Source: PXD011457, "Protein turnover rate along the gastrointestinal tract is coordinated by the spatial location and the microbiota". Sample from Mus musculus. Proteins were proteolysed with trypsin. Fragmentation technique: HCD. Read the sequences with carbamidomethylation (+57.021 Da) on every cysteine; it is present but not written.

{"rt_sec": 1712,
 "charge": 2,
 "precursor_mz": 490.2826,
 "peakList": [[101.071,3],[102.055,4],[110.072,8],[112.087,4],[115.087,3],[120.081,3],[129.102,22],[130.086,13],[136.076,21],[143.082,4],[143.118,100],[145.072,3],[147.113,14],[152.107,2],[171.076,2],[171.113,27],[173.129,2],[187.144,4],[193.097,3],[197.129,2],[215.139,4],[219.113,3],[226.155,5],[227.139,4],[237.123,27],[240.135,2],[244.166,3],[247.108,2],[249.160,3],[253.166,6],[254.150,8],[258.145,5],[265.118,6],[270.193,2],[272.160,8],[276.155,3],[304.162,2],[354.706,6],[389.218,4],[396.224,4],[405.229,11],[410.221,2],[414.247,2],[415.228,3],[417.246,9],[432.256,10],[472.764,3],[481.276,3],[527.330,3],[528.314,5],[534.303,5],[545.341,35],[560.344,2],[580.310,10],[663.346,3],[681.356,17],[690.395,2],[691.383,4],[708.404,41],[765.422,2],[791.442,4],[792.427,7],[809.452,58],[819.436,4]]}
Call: GLTYLREK
Confidence in the match: 0.99
Mods: none; Monoisotopic mass: 978.5498 Da; Share of listed intensity explained: 81%; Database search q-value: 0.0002; From protein: Dual specificity mitogen-activated protein kinase kinase 1 (Map2k1, P31938); Taxon: Mus musculus; Observed mass: 978.551 Da
What each peak is:
102.06: immonium E
112.09: immonium R-NH3
129.10: y1-H2O
130.09: y1-NH3
136.08: immonium Y
143.12: a2
147.11: y1
171.11: b2
187.14: int. LT-CO
197.13: int. LT-H2O
215.14: int. LT
237.12: int. TY-CO
244.17: a3
247.11: int. TY-H2O
254.15: b3-H2O
258.15: y2-H2O
265.12: int. TY
270.19: int. LR
272.16: b3
276.16: y2
354.71: y5 2+
396.22: y6-H2O 2+
405.23: y6 2+
414.25: y3-H2O
415.23: y3-NH3
432.26: y3
481.28: precursor-H2O 2+
527.33: y4-H2O
528.31: y4-NH3
534.30: int. TYLR
545.34: y4
690.40: y5-H2O
691.38: y5-NH3
708.40: y5
791.44: y6-H2O
792.43: y6-NH3
809.45: y6